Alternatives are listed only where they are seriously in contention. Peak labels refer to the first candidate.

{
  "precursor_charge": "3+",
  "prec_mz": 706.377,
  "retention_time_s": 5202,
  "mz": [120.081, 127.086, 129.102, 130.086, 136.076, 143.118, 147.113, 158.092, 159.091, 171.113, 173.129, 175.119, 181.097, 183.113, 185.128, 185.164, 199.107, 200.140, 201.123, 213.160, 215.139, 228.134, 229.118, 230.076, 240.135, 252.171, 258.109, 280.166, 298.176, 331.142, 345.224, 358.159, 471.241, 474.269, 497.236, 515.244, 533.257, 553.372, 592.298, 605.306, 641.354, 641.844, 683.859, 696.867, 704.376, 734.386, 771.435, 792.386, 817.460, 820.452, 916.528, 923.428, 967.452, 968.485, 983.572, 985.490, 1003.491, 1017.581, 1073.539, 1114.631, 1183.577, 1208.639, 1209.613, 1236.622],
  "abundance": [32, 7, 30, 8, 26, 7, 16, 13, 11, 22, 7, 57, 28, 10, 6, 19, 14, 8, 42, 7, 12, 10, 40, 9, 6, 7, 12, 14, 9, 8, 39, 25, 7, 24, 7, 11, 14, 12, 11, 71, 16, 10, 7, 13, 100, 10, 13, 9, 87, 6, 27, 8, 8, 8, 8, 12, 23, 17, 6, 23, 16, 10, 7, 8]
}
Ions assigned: 175.119 is y1 | 345.224 is y3 | 474.269 is y4 | 605.306 is y5 | 704.376 is y6 | 817.460 is y7 | 916.528 is y8 | 1017.581 is y9 | 1114.631 is y10 | 229.118 is b2 | 358.159 is b3 | 471.241 is b4 | 1003.491 is b9 | 158.092 is y1-NH3 | 985.490 is b9-H2O | 1183.577 is b11-H2O | 592.298 is b11-H2O 2+ | 201.123 is a2 | 143.118 is internal GI-CO | 171.113 is internal GI | 181.097 is internal TP-H2O | 185.164 is internal VI-CO | 199.107 is internal TP | 213.160 is internal VI | 280.166 is internal PTV-H2O | 298.176 is internal PTV
Suggested sequence: VEEIKSDTTPTVIVMEGIR
Assignment confidence: 99%
Modifications: none
Formula: C91H157N23O32S
Monoisotopic mass: 2116.1086 Da
Bonds covered: 12 of 18

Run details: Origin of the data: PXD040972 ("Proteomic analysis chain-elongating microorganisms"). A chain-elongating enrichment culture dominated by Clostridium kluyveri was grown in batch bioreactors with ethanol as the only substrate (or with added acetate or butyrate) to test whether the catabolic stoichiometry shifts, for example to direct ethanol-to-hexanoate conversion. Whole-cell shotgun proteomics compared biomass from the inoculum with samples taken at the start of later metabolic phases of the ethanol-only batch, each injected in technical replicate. Proteolytic enzyme: trypsin. The measurements used Q Exactive as the mass spectrometer and HCD for fragmentation.